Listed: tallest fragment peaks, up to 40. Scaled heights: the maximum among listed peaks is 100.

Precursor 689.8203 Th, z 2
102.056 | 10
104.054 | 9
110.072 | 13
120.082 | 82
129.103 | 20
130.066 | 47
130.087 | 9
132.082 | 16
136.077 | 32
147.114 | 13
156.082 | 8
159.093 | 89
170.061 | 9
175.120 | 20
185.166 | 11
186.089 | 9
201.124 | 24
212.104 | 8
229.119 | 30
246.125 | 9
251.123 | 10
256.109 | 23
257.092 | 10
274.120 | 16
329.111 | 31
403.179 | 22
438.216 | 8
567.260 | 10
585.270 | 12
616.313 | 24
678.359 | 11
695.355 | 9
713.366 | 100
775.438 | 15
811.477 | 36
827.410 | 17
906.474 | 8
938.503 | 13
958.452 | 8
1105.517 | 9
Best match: WSFMNPPGWEK
Probability: 0.99
Modified residues: none
Monoisotopic mass: 1377.6176 Da
Error: +6.1 ppm
Intensity explained: 58%
Neutral mass: 1377.626 Da
Ions assigned:
102.056 → imm. E
104.054 → imm. M
120.082 → imm. F
129.103 → y1-H2O
130.087 → y1-NH3
147.114 → y1
159.093 → imm. W
212.104 → int NP
246.125 → a2
256.109 → b2-H2O
274.120 → b2
403.179 → b3-H2O
438.216 → int PPGW
567.260 → int PPGWE
616.313 → y5
695.355 → y6-H2O
713.366 → y6
827.410 → y7
958.452 → y8
1105.517 → y9

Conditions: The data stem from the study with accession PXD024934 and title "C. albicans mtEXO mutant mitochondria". Source organism: Candida albicans. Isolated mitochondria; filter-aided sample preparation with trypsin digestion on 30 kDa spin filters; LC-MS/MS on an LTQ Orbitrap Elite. Sample details: material: isolated mitochondria; extract: FASP trypsin digest. Cleavage enzyme: trypsin. Spectra were acquired by HCD fragmentation; the instrument was LTQ Orbitrap Elite.